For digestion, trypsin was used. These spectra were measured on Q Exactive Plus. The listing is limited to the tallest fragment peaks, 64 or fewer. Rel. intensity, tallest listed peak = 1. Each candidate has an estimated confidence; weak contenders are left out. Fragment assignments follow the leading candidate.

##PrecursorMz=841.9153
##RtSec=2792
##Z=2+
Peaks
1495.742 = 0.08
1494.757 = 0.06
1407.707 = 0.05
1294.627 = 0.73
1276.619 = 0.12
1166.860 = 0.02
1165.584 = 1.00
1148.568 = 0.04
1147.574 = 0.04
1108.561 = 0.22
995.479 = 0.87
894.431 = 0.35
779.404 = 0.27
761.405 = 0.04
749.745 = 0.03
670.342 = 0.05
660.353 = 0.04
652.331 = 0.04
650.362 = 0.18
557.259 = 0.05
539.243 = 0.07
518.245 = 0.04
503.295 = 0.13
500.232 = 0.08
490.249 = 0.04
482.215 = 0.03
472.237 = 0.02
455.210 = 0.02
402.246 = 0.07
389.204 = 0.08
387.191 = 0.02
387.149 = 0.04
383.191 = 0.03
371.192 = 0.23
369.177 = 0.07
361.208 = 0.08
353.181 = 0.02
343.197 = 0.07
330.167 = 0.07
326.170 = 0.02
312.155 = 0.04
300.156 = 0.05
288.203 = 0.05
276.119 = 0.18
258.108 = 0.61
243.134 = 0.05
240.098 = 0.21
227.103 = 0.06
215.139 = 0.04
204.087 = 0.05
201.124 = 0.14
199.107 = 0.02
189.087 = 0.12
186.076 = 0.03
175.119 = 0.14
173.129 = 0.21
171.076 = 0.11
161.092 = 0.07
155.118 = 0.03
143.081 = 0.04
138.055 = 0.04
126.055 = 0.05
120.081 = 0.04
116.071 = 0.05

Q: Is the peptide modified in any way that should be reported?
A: No, there is none to report.

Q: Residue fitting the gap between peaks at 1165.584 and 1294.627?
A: Gap: 129.043 | Match: glutamate (E) | Residue mass: 129.043

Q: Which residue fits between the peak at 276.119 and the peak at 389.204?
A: Difference 113.085, in line with leucine or isoleucine (L/I) (residue mass 113.084).

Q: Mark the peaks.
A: 175.119 y_1; 288.203 y_2; 402.246 y_3; 503.295 y_4; 650.362 y_5; 779.404 y_6; 894.431 y_7; 995.479 y_8; 1108.561 y_9; 1165.584 y_10; 1294.627 y_11; 1407.707 y_12; 189.087 b_2; 276.119 b_3; 389.204 b_4; 518.245 b_5; 1147.574 y_10-H2O; 1148.568 y_10-NH3; 1276.619 y_11-H2O; 171.076 b_2-H2O; 258.108 b_3-H2O; 371.192 b_4-H2O; 500.232 b_5-H2O; 557.259 b_6-H2O; 670.342 b_7-H2O; 161.092 a_2; 361.208 a_4; 490.249 a_5; 173.129 internal-SI-CO; 201.124 internal-SI; 215.139 internal-LT; 243.134 internal-IE; 300.156 internal-IEG; 312.155 internal-SIE-H2O; 330.167 internal-SIE; 120.081 imm(F)

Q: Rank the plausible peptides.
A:
* STSIEGLTDEFTNLR [99%]

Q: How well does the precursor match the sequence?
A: +0.1 ppm, based on a calculated m/z of 841.9152.

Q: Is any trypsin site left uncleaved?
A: Zero.

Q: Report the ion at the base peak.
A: The ion observed at m/z 1165.584 is y_10. It represents the last 10 residues (GLTDEFTNLR), charge 1+.